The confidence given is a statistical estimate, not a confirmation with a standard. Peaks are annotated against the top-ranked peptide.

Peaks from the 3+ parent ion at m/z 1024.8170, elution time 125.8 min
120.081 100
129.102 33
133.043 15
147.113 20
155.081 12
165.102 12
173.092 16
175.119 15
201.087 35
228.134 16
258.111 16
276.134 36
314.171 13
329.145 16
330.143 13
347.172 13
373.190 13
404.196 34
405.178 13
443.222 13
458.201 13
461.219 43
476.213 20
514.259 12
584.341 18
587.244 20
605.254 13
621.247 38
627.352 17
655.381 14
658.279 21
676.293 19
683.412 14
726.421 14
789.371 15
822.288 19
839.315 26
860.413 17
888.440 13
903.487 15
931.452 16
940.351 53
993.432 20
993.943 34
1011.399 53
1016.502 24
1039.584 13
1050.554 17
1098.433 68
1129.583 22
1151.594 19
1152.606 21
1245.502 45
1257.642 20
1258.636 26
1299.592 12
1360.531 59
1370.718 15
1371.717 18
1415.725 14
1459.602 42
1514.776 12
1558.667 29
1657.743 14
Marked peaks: 147.113 [y1 +K] | 404.196 [y3 +PC[Carbamidomethyl]] | 461.219 [y4 +G] | 621.247 [y5 +C[Carbamidomethyl]] | 839.315 [y6 +W[Dioxidation]] | 1011.399 [y8 +AT] | 1098.433 [y9 +S] | 1245.502 [y10 +F] | 1360.531 [y11 +D] | 1459.602 [y12 +V] | 1558.667 [y13 +V] | 1657.743 [y14 +V] | 201.087 [b2 +EA] | 476.213 [b4 +FQ] | 605.254 [b5 +E] | 676.293 [b6 +A] | 789.371 [b7 +L] | 860.413 [b8 +A] | 931.452 [b9 +A] | 1415.725 [b14] | 1514.776 [b15 +V] | 129.102 [y1-H2O] | 822.288 [y6-NH3] | 330.143 [b3-H2O] | 458.201 [b4-H2O] | 587.244 [b5-H2O] | 658.279 [b6-H2O] | 173.092 [a2] | 155.081 [internal GP] | 276.134 [internal FQ] | 314.171 [internal EAL] | 329.145 [internal QEA] | 347.172 [internal AFQ] | 405.178 [internal FQE] | 120.081 [immonium F] | 133.043 [immonium C(cam)]
Sequences that fit:
  EAFQEALAAAGDKLVVVDFSATW[Dioxidation]C[Carbamidomethyl]GPC[Carbamidomethyl]K [90%]
Mods: dioxidation on W23, carbamidomethylation on C24 and carbamidomethylation on C27 | Explained intensity: 66% | Backbone bonds with an ion: 19 of 27 | Organism: Mus musculus | Order taken from the database: E1-A2, F3-Q4, A10-L14, A21-T22, P26-C27

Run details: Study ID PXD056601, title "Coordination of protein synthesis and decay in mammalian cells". Sample species: Mus musculus. Enzyme: trypsin. For these measurements the instrument was Orbitrap Exploris 480 and fragmentation was done by HCD.